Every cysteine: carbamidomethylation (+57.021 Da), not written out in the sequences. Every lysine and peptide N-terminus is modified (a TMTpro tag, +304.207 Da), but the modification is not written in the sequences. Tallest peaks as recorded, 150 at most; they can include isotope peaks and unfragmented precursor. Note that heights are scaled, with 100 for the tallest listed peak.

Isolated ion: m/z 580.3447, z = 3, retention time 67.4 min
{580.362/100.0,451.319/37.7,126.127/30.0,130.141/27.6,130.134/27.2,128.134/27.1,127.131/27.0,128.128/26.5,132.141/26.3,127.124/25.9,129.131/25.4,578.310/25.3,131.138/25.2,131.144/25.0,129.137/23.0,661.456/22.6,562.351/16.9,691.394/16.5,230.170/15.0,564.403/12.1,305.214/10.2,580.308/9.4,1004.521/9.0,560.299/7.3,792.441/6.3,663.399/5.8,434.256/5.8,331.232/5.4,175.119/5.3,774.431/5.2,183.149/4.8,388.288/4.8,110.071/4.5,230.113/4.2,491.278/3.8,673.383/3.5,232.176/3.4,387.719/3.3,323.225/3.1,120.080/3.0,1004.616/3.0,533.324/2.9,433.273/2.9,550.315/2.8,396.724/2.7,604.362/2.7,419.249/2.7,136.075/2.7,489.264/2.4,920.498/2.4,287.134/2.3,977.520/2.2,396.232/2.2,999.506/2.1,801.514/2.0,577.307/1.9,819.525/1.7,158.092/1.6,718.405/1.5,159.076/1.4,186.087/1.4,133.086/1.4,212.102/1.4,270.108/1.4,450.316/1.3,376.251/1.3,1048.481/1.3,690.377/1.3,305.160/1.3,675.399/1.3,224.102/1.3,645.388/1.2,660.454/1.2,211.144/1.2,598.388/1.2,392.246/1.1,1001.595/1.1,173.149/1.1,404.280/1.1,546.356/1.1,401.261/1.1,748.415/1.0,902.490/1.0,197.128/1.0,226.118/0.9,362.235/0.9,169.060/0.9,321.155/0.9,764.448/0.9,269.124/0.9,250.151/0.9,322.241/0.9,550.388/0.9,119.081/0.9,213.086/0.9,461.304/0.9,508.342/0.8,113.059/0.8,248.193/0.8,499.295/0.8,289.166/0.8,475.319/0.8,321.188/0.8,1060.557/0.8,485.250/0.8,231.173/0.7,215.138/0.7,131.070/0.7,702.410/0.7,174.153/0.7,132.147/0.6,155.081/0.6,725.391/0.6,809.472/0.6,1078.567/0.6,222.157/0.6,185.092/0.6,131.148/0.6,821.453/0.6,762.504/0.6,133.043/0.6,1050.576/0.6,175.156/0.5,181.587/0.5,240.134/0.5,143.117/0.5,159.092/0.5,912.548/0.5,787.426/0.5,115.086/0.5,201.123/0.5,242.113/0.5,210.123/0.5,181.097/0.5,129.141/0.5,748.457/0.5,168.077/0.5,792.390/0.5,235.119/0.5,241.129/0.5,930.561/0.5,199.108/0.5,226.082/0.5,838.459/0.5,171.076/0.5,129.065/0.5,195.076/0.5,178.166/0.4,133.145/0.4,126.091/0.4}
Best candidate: EGSITQGTPLK (0.99)
Modified residues: only the fixed ones
Molecular formula: C64[13C]14H133N15[15N]4O24
Calculated monoisotopic mass: 1738.0122 Da
Intensity explained: 67%
Bond coverage: 10 of 10
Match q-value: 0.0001
Protein match: Nuclear receptor corepressor 2 (Ncor2, Q9WU42)
Location: 1418-1428
Observed mass: 1738.012 Da
Order not shown by the fragments: none
Annotated peaks: 451.319 y1 | 564.403 y2 | 661.456 y3 | 331.232 y3^2 | 762.504 y4 | 819.525 y5 | 434.256 b1 | 491.278 b2 | 578.310 b3 | 691.394 b4 | 792.441 b5 | 920.498 b6 | 977.520 b7 | 1078.567 b8 | 801.514 y5-H2O | 401.261 y5-H2O^2 | 930.561 y6-NH3 | 560.299 b3-H2O | 673.383 b4-H2O | 774.431 b5-H2O | 902.490 b6-H2O | 1060.557 b8-H2O | 550.315 a3 | 663.399 a4 | 764.448 a5 | 1050.576 a8 | 158.092 internal QG-CO | 159.076 internal GT | 181.097 internal TP-H2O | 183.149 internal PL-CO | 186.087 internal QG | 197.128 internal IT-H2O | 199.108 internal TP | 201.123 internal SI | 211.144 internal PL | 212.102 internal TQ-H2O | 215.138 internal IT | 230.113 internal TQ | 269.124 internal TQG-H2O | 287.134 internal TQG | 305.214 whole tag | 126.127 tag reporter | 127.124 tag reporter | 127.131 tag reporter | 128.128 tag reporter | 128.134 tag reporter | 129.131 tag reporter | 129.137 tag reporter | 129.141 tag reporter | 130.134 tag reporter | 130.141 tag reporter | 131.138 tag reporter | 131.144 tag reporter | 131.148 tag reporter | 132.141 tag reporter | 132.147 tag reporter | 133.145 tag reporter

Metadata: Sample from Mus musculus. The study asks whether the phosphatases Phlpp1 and Phlpp2 regulate endochondral ossification and how their loss changes chondrocyte signaling. Chondrocytes from wild type, Phlpp1-/-, Phlpp2-/- and Phlpp1/2 double knockout mice were profiled by TMTpro-multiplexed total and phospho-proteomics, alongside transcriptomics. For digestion, trypsin was used. The mass spectrometer was Orbitrap Fusion Lumos.